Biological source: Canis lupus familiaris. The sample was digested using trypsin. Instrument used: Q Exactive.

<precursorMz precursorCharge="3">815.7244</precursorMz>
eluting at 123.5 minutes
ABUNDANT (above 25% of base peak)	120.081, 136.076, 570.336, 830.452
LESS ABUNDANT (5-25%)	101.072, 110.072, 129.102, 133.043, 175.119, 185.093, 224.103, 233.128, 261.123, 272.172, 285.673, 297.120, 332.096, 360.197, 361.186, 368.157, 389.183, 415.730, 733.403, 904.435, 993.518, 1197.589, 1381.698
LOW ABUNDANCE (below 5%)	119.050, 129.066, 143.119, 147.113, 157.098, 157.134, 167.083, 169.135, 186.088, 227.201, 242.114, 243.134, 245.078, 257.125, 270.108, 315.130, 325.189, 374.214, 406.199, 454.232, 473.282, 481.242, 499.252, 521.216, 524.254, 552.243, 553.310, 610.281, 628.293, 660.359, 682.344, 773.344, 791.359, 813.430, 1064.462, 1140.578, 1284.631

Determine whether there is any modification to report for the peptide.
Yes, the following: carbamidomethylation on C9.

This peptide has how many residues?
Length: 21 residues.

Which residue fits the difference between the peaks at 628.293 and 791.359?
Here the gap is 163.066, a match for tyrosine (Y) with its residue mass of 163.063.

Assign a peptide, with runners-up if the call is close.
EGQALEYLC[+57.0215]PSGFYPYPVQAR (prob. 99%)

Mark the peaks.
101.072 immonium Q, 120.081 immonium F, 133.043 immonium C(cam), 136.076 immonium Y, 157.098 internal-PS-CO, 167.083 internal-PS-H2O, 175.119 y1, 185.093 internal-PS, 186.088 internal-GQ, 224.103 internal-PSG-H2O, 233.128 internal-YP-CO, 242.114 internal-PSG, 243.134 internal-LE, 257.125 internal-GQA, 261.123 internal-YP, 285.673 y5++, 297.120 b3-H2O, 315.130 b3, 325.189 internal-PVQ, 368.157 b4-H2O, 374.214 y3, 389.183 internal-PSGF, 406.199 internal-LEY, 415.730 y7++, 473.282 y4, 481.242 b5-H2O, 499.252 b5, 552.243 internal-PSGFY, 553.310 y5-NH3, 570.336 y5, 610.281 b6-H2O, 628.293 b6, 682.344 y12-H2O++, 733.403 y6, 773.344 b7-H2O, 791.359 b7, 813.430 y7-NH3, 830.452 y7, 904.435 b8, 993.518 y8, 1064.462 b9, 1140.578 y9, 1284.631 y11, 1381.698 y12

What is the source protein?
Complement factor B (CFB, A0A8C0RS56), residues 84 to 104.

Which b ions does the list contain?
b3, b5, b6, b7, b8 and b9.